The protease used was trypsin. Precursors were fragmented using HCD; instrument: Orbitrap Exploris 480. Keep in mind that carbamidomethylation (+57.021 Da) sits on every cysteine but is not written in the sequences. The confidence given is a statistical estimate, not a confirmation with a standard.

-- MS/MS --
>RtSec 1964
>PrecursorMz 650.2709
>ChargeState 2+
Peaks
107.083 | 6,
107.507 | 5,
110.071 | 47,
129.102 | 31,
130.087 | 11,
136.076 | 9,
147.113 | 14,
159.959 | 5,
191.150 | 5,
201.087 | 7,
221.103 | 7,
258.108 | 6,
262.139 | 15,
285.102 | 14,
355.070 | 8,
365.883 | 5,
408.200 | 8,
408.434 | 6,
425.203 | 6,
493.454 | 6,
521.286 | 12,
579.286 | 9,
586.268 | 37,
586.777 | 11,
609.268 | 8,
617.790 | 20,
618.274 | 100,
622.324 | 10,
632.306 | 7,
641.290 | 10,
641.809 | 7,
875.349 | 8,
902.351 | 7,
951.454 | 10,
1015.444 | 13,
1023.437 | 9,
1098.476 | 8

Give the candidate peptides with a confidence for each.
* HM[Oxidation]IM[Oxidation]SNEYDK (0.99)

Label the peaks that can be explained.
immonium H 110.071, y1-H2O 129.102, y1-NH3 130.087, immonium Y 136.076, y1 147.113, b2-CH4SO 221.103, y2 262.139, b2 285.102, y3 425.203, precursor-CH4SO^2 618.274, b7 875.349, y7 902.351, y8 1015.444, y9-CH4SO 1098.476

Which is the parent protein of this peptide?
Na(+)-translocating NADH-quinone reductase subunit A (nqrA, A0A412NXR9, Bacteroides intestinalis), residues 376 to 385.

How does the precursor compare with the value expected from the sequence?
+0.1 ppm, based on a calculated m/z of 650.2708.